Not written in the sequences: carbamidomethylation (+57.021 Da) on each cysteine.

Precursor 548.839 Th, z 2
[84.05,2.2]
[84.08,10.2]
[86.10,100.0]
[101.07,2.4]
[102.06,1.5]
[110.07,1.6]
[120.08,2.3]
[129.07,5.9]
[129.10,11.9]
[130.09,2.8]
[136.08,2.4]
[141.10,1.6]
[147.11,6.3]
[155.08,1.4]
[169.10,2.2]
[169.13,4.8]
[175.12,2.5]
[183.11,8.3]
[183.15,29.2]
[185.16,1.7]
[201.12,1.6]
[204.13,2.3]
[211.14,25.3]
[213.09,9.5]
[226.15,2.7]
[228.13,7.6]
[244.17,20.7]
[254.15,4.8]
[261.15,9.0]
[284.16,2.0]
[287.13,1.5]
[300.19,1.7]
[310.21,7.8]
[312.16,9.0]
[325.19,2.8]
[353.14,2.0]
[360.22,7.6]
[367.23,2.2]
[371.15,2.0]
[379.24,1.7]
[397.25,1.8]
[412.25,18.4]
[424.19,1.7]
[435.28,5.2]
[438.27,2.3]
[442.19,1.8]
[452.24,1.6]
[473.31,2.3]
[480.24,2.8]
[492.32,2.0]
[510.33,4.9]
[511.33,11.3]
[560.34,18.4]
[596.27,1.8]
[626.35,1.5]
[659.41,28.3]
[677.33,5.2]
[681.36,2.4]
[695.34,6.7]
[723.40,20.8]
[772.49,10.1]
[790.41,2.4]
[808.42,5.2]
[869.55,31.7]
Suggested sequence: GAVPLVSLVGGK - 99%
Molecular formula: C50H89N13O14 | Theoretical neutral mass: 1095.6652 Da | Share of listed intensity explained: 70% | Bonds covered: 10 of 11 | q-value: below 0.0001 | Order taken from the database: G1-A2
Fragment matches: immonium K-17 84.08; immonium L/I 86.10; a2 101.07; b2 129.07; y1-18 129.10; y1-17 130.09; y1 147.11; internal SL-18 183.11; internal PL-28 183.15; internal SL 201.12; y2 204.13; internal PL 211.14; b3 228.13; y3 261.15; internal LVS 300.19; internal VPL 310.21; b4 325.19; y4 360.22; internal PLVS 397.25; y9^2 435.28; b5 438.27; y5 473.31; internal PLVSL 510.33; y11-18^2 511.33; y6 560.34; y7 659.41; y8 772.49; y9 869.55
Probable co-eluting peptide: APDGTPGVIIPDVPAPK [z=3] - b2 169.10; y2 244.17; y4 412.25; b5 442.19; y6 626.35; b8 695.34; y7 723.40; b9 808.42

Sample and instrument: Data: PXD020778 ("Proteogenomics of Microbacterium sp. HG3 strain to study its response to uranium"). This one is from Microbacterium sp. Conditions of this sample: strain: HG3. The protease here was trypsin. The mass spectrometer used for acquisition was Q Exactive HF.